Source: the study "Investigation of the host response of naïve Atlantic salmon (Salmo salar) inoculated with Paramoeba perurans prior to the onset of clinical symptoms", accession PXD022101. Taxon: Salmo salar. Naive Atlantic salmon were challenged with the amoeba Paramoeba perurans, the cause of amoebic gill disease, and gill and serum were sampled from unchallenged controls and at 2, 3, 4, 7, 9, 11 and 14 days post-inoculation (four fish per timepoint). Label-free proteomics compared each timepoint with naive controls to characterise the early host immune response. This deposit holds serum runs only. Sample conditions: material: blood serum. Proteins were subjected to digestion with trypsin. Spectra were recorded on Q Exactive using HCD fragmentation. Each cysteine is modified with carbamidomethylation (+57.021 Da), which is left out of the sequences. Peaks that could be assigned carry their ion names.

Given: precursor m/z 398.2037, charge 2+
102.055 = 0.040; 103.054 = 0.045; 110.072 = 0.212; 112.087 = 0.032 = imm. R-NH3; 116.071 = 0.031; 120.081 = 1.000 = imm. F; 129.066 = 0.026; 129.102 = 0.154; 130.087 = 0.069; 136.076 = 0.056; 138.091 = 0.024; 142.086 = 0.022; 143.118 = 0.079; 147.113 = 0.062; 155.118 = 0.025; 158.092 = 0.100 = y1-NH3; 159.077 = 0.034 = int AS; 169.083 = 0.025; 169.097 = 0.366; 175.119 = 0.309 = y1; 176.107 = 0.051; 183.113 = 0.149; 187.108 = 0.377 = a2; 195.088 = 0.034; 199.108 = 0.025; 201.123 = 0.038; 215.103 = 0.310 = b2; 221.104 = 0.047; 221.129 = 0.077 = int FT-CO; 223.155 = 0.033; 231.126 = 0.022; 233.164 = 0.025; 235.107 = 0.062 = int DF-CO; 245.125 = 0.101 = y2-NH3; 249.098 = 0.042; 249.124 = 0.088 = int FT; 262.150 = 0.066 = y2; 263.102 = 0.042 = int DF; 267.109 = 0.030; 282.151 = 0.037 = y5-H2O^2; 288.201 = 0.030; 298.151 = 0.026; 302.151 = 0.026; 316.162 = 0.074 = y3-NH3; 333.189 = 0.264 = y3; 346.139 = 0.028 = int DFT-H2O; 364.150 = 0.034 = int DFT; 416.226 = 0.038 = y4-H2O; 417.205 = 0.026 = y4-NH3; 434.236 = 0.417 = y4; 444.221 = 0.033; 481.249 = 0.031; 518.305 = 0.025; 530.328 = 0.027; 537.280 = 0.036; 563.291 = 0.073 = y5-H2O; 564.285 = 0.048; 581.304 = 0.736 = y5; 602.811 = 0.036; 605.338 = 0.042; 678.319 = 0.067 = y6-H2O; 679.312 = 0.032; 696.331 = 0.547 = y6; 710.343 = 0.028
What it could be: {"VDFTASR": "99%"}
Error: +0.7 ppm; Share of listed intensity explained: 70%; Bond coverage: 6 of 6; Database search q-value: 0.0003; From protein: Apolipoprotein B-100 (LOC106571178, A0A1S3M854); Residues: 1568-1574; Protein's organism: Salmo salar